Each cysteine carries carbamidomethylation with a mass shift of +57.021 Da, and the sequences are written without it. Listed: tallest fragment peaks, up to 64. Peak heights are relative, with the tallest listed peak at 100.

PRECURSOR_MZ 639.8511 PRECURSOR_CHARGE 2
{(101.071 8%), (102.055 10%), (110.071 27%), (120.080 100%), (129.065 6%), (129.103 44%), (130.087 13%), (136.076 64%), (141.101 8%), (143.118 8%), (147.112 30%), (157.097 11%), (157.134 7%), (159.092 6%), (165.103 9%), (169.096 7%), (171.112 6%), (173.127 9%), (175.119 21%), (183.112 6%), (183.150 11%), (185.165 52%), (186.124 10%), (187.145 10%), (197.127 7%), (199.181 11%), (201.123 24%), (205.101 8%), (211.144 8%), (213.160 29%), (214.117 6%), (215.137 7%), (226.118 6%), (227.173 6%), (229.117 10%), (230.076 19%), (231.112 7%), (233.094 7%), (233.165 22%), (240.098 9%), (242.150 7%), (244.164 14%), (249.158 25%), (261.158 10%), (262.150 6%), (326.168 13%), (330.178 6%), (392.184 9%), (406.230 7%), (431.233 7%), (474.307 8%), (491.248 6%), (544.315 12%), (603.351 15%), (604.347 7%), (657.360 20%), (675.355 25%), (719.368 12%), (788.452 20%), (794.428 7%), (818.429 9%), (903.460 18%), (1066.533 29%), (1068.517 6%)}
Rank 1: VLYDIMIQAGR 99%
Molecular formula: C57H95N15O16S
Calculated monoisotopic mass: 1277.6802 Da
Precursor error: +5.8 ppm
Intensity explained: 30%
Bond coverage: 7 of 10
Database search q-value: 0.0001
Observed mass: 1277.688 Da
Order taken from the database: V1-L2, Q8-G10
Ion assignments: {"101.071": "immonium Q", "136.076": "immonium Y", "175.119": "y1", "185.165": "a2", "213.160": "b2", "431.233": "y4", "491.248": "b4", "544.315": "y5", "675.355": "y6", "788.452": "y7", "903.460": "y8", "1066.533": "y9"}

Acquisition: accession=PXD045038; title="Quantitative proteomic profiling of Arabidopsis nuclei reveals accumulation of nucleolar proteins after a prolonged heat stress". The sample was taken from Arabidopsis thaliana. Protein digestion was performed with trypsin. Which instrument? Q Exactive Plus.